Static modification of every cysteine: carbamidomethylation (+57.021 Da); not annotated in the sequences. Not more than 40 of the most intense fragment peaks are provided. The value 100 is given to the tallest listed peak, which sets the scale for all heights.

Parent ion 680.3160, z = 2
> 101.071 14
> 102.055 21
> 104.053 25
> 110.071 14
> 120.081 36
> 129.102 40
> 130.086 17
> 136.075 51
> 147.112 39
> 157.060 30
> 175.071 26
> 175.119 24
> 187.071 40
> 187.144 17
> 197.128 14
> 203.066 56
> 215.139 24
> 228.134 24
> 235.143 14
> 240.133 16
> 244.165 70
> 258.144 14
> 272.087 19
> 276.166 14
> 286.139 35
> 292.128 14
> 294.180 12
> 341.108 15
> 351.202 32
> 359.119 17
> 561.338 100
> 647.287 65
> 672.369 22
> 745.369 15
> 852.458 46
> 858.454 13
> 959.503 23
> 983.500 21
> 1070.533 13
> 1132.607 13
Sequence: SDSSMYQPLGFK (high, 99%)
Elemental formula: C60H90N14O20S
Bond coverage: 8 of 11
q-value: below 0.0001
Protein: NACHT, LRR and PYD domains-containing protein 5-like (LOC115590254, A0A671TP04)
Protein positions: 99-110
Neutral mass: 1358.617 Da
Order not shown by the fragments: S1-D2, Y6-Q7, P8-L9
Marked peaks:
  147.112 y1
  294.180 y2
  351.202 y3
  561.338 y5
  852.458 y7
  983.500 y8
  1070.533 y9
  203.066 b2
  129.102 y1-H2O
  130.086 y1-NH3
  672.369 y6-NH3
  272.087 b3-H2O
  359.119 b4-H2O
  175.071 a2
  292.128 internal YQ
  101.071 Q immonium
  104.053 M immonium
  120.081 F immonium
  136.075 Y immonium
Further peaks fit a co-eluting peptide: EGVITIESAVDPK (2+, m/z 679.36): b2 187.071, y2 244.165, b3 286.139, y7 745.369, y8 858.454, y9 959.503

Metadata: Organism(s): Sparus aurata. Conditions of this sample: material: skin mucus; treatment: hypoxia. The proteins underwent trypsin digestion. Acquisition instrument: Q Exactive.